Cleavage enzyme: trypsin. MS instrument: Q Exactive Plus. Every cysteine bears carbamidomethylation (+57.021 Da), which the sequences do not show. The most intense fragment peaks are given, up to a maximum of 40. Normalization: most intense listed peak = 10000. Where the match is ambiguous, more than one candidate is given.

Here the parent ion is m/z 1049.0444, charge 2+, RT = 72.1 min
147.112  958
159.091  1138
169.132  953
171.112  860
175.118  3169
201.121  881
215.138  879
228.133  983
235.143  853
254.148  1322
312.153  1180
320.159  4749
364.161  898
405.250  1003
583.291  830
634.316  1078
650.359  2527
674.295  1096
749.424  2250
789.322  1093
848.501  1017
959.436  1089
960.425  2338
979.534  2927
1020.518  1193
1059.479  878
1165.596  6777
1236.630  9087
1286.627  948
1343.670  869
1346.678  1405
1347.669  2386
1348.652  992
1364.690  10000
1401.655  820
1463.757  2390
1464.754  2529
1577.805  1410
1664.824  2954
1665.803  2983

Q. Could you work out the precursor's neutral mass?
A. By the relation M = (m/z − 1.00728) × 2, M is 2096.074 Da.

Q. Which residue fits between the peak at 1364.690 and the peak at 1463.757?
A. The interval measures 99.067 and matches valine (V), residue mass 99.068.

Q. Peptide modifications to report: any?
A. No, there is none to report.

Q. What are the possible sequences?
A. VYGLSNVQAGEMVVFSAGLR
Confidence in the match: confident, 99%

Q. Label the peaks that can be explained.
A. y13 at 1364.690, y12 at 1236.630, y11 at 1165.596, b3 at 320.159, y1 at 175.118, y16 at 1664.824, y9 at 979.534, y14+i at 1464.754, y6 at 650.359, y14 at 1463.757, y13-NH3 at 1347.669, y7 at 749.424, y15 at 1577.805, y13-H2O at 1346.678, b6 at 634.316, y8 at 848.501, b13 at 1348.652, int(VQ) at 228.133, int(LS) at 201.121, int(GL) at 171.112, a2 at 235.143

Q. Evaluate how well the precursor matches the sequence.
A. The error is +0.9 ppm, given a calculated m/z of 1049.0435.

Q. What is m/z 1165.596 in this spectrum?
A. It is y11 at m/z 1165.596: the last 11 residues (GEMVVFSAGLR), charge 1+.